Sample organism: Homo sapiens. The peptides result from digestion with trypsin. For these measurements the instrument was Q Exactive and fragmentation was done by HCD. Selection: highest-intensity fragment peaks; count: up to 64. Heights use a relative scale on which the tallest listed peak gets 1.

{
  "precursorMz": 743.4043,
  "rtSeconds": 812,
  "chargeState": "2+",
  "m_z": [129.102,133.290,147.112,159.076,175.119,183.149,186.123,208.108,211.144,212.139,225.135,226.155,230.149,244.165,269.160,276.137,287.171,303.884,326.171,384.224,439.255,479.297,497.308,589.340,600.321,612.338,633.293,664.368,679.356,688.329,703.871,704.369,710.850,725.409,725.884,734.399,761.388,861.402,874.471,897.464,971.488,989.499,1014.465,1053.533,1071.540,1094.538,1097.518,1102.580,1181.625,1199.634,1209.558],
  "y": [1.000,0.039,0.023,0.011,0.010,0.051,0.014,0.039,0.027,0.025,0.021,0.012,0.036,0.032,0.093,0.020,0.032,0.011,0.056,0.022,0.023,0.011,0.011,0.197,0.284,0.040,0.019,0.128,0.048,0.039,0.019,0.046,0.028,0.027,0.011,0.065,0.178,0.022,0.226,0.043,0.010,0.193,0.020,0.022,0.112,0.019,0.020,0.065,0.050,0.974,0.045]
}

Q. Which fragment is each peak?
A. 147.112 [y1 +K], 589.340 [y5], 704.369 [y6 +N[Deamidated]], 761.388 [y7 +G], 874.471 [y8 +L], 989.499 [y9 +D], 1102.580 [y10 +I], 1199.634 [y11 +P], 600.321 [y11²⁺], 664.368 [y12²⁺ +K], 159.076 [b2 +GT], 287.171 [b3 +K], 384.224 [b4 +P], 497.308 [b5 +I], 612.338 [b6 +D], 897.464 [b9 +LGN[Deamidated]], 129.102 [y1-H2O], 971.488 [y9-H2O], 1181.625 [y11-H2O], 269.160 [b3-H2O], 479.297 [b5-H2O], 734.399 [precursor-H2O²⁺], 183.149 [int PI-CO], 211.144 [int PI], 212.139 [int TK-H2O], 226.155 [int KP], 230.149 [int TK], 326.171 [int PID], 439.255 [int PIDL]

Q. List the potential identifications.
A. GTKPIDLGN[Deamidated]GQTRK
How sure: 99%
Other candidates: none in contention

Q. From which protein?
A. Fumarylacetoacetase (FAH, P16930), residues 369 to 382.